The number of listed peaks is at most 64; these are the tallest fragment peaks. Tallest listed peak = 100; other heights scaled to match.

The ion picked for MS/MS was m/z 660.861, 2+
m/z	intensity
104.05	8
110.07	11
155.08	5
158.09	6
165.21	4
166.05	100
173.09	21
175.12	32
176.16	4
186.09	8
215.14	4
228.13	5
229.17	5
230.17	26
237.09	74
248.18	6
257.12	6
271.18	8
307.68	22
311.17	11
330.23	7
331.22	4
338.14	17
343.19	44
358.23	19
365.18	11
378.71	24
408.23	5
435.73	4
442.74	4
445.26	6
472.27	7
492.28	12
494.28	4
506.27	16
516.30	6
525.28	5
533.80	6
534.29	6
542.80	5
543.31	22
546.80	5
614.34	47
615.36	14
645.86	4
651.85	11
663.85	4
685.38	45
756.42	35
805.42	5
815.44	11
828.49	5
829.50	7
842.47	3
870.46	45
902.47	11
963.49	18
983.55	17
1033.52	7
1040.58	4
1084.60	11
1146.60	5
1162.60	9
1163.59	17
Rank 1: [TMT6plex]-QSAVAESMLR (confidence 99%)
Mods: a TMT 6/10/11-plex tag on the N-terminus | Molecular formula: C52[13C]4H98N15[15N]O18S | Monoisotopic mass: 1319.7070 Da | Matched intensity: 23% | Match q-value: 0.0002 | Protein match: Dihydroxy-acid dehydratase (ilvD, A0A6P1ZKK4) | Order not shown by the fragments: A5-E6
Peak annotations:
m/z 104.05: imm(M)
m/z 158.09: y1-NH3
m/z 175.12: y1
m/z 230.17: tag ion
m/z 271.18: y2-NH3
m/z 330.23: a1
m/z 358.23: b1
m/z 445.26: b2
m/z 506.27: y4
m/z 516.30: b3
m/z 615.36: b4
m/z 651.85: parent-H2O++
m/z 805.42: y7
m/z 815.44: b6
m/z 902.47: b7
m/z 963.49: y9
m/z 1033.52: b8
m/z 1146.60: b9

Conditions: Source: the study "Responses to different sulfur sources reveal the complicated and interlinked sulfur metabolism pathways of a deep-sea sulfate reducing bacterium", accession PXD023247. In terms of species, the sample is from Oceanidesulfovibrio marinus. Sample conditions: run type: fraction series; strain: CS1; material: cells. The peptides come from proteins digested with trypsin. Fragment spectra were generated by HCD and measured on Q Exactive Plus.